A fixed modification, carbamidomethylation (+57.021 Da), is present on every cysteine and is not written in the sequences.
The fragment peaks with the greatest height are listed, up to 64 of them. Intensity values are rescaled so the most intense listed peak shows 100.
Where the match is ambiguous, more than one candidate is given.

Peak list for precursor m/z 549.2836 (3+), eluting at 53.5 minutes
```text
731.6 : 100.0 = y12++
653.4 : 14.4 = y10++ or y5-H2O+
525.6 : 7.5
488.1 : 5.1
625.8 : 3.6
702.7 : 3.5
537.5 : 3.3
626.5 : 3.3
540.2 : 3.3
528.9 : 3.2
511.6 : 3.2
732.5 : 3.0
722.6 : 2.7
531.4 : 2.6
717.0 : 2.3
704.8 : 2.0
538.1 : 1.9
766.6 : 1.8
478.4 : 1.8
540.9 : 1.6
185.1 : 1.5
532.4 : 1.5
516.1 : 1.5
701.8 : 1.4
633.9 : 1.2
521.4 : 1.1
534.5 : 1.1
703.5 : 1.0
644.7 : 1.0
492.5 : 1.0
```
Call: AIGVCNFNVHHLEK(+8)
Confidence in the match: 45%
Not ruled out: AIGVCNFNVHHIEK(+8) (45%)
Measured neutral mass: 1644.829 Da

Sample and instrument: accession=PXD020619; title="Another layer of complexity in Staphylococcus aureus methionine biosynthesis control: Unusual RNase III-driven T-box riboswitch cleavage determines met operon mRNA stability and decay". The sample comes from Staphylococcus aureus subsp. aureus str. Newman. The enzyme used for digestion was trypsin. MS2 fragmentation method: CID. Fragments were measured at unit resolution, so match them within 0.5 m/z.